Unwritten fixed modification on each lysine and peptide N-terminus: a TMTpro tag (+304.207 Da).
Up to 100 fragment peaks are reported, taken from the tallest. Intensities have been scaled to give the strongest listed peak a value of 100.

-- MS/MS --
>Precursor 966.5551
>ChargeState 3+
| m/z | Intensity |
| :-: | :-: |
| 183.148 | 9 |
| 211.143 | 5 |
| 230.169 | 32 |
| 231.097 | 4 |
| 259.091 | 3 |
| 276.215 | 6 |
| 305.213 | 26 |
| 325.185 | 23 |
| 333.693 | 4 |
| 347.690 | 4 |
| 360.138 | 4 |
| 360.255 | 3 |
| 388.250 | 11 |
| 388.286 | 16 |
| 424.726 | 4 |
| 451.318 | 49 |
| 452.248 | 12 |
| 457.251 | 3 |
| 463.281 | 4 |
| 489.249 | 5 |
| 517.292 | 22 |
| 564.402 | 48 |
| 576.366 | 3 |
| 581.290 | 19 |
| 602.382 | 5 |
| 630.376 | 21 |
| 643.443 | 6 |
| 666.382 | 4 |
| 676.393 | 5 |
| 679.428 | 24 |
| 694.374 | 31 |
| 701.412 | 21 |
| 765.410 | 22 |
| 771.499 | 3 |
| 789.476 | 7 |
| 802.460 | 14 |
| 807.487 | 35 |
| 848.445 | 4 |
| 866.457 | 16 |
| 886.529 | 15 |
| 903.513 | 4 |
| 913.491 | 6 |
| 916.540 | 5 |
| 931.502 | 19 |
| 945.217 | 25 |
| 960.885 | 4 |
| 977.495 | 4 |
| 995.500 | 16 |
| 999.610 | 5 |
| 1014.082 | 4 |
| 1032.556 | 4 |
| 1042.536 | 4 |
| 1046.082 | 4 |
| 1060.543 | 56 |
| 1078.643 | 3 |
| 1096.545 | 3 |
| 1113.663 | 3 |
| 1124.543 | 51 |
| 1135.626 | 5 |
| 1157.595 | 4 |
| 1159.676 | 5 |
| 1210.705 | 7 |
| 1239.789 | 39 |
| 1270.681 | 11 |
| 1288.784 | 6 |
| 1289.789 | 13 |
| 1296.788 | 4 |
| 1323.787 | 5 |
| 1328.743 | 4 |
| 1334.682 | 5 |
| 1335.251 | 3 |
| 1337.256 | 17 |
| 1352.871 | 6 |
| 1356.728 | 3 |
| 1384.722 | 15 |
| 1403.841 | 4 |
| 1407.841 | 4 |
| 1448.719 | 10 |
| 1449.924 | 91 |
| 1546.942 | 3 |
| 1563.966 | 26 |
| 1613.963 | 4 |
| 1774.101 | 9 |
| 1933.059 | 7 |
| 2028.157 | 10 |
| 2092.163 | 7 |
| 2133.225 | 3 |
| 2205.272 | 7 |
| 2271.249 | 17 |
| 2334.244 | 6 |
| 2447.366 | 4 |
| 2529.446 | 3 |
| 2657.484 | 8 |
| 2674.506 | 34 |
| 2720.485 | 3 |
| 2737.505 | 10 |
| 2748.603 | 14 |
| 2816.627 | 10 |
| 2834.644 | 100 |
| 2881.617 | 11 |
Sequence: M(+15.99)EIATEEPLNPIKQDIK, probability 99%
Molecular formula: C110[13C]21H220N24[15N]6O39S; Calculated mass: 2896.6401 Da; Cleavages seen: 15 of 16; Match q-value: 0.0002; Source protein: Inorganic pyrophosphatase 2, mitochondrial (Ppa2, Q91VM9); Residues: 101-117; Measured neutral mass: 2896.643 Da; Order not shown by the fragments: P8-L9
Peak identities:
mz,ion
1449.924,y7
1060.543,b7-CH4SO
1124.543,b7
451.318,y1
564.402,y2
1239.789,y5
807.487,y4
694.374,b3
305.213,tag ion
1563.966,y8
945.217,precursor-CH4SO+++
679.428,y3
325.185,int. PLN
517.292,b2-CH4SO
765.410,b4
701.412,b4-CH4SO
630.376,b3-CH4SO
581.290,b2
931.502,b6-CH4SO
866.457,b5
995.500,b6
1384.722,b10-CH4SO
886.529,int. PIKQD
802.460,b5-CH4SO
452.248,b1
1270.681,b9-CH4SO
1448.719,b10
183.148,int. PL-CO
1774.101,y10
789.476,y4-H2O
2334.244,b15
1352.871,y6
643.443,int. PIK
1334.682,b9
999.610,int. PIKQDI
676.393,int. KQD
211.143,int. PL
666.382,a3
360.138,int. TEE
977.495,b6-H2O
231.097,int. TE
1157.595,b8-CH4SO
1046.082,b13++
848.445,b5-H2O
2133.225,y13
1546.942,y8-NH3
771.499,int. PIKQ
1096.545,a7
259.091,int. EE

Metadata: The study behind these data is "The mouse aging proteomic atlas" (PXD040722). The material is from Mus musculus. Protease for the digest: trypsin. Instrument for these spectra: Orbitrap Fusion Lumos.